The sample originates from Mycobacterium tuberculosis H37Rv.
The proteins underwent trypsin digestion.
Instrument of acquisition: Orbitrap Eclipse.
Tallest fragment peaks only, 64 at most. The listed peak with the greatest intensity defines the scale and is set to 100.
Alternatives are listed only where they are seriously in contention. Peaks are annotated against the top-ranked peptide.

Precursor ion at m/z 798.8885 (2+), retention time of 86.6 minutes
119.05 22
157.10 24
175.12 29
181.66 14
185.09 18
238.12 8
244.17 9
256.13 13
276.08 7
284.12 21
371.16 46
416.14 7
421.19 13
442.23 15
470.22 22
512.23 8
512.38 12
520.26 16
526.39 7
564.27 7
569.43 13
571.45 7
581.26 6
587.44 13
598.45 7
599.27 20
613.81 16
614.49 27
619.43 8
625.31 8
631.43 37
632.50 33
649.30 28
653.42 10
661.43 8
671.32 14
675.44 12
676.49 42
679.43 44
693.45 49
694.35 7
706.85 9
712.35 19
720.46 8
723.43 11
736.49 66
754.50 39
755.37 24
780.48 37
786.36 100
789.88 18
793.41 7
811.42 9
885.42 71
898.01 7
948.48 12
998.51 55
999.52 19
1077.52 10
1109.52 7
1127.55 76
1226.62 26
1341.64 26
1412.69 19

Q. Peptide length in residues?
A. It contains 14 residues.

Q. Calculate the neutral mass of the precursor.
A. That works out to 1595.762 Da: (m/z − 1.00728) × 2.

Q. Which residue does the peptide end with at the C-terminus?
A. R = arginine.

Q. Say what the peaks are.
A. 175.12 [y1 +R]; 421.19 [y3 +MD]; 520.26 [y4 +V]; 649.30 [y5 +E]; 786.36 [y6 +H]; 885.42 [y7 +V]; 998.51 [y8 +L]; 1127.55 [y9 +E]; 564.27 [y9++]; 1226.62 [y10 +V]; 613.81 [y10++]; 1341.64 [y11 +D]; 671.32 [y11++]; 1412.69 [y12 +A]; 706.85 [y12++]; 755.37 [y13++ +P]; 185.09 [b2 +SP]; 256.13 [b3 +A]; 371.16 [b4 +D]; 470.22 [b5 +V]; 599.27 [b6 +E]; 712.35 [b7 +L]; 811.42 [b8 +V]; 948.48 [b9 +H]; 1077.52 [b10 +E]; 238.12 [b3-H2O]; 581.26 [b6-H2O]; 694.35 [b7-H2O]; 793.41 [b8-H2O]; 157.10 [a2]; 442.23 [a5]; 789.88 [p-H2O++]; 284.12 [int PAD]; 512.23 [int PADVE]

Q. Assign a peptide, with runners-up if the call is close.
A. SPADVELVHEVMDR
Estimated confidence: firm

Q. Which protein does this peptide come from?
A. Pyruvate kinase (pyk, P9WKE5), residues 195 to 208.